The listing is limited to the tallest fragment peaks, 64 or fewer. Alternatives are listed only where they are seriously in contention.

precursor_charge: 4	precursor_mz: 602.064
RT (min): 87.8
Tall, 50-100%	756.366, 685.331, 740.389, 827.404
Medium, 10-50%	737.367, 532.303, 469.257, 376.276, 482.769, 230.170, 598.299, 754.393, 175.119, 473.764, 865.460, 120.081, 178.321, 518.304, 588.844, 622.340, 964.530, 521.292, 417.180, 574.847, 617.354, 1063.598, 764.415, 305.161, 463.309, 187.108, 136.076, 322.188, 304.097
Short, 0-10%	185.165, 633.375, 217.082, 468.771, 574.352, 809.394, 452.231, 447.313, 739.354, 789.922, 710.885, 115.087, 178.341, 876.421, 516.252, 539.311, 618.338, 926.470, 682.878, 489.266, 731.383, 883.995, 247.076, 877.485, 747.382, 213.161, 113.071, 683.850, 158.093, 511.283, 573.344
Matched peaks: y1+ = 175.119 | y2+ = 322.188 | y3+ = 469.257 | y4+ = 598.299 | y5+ = 685.331 | y6+ = 756.366 | y7+ = 827.404 | y8+ = 926.470 | b6+ = 865.460 | b7+ = 964.530 | b7++ = 482.769 | b8+ = 1063.598 | b8++ = 532.303 | b9++ = 588.844 | b10++ = 617.354 | b11++ = 682.878 | b12++ = 740.389 | b13++ = 789.922 | y1-NH3+ = 158.093 | y2-NH3+ = 305.161 | y3-NH3+ = 452.231 | y7-H2O+ = 809.394 | b7-H2O++ = 473.764 | b12-H2O++ = 731.383 | internal VI-CO = 185.165 | internal VI = 213.161 | internal TD = 217.082 | internal MD = 247.076 | internal GMD = 304.097 | internal IGMD = 417.180 | immonium F = 120.081 | immonium Y = 136.076 | tag ion = 230.170
Interpretation: AGYTDK(+229.16)VVIGMDVAASEFFR
Conf.: very strong, 99%
Next best: none found
Molecular formula: C106[13C]4H170N25[15N]O32S
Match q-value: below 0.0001
Taxon: Homo sapiens

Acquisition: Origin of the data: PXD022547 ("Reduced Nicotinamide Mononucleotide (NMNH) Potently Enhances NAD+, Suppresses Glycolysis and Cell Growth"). Sample organism: Homo sapiens. Proteolysis was carried out with trypsin. MS2 spectra: HCD, acquired on Orbitrap Fusion Lumos.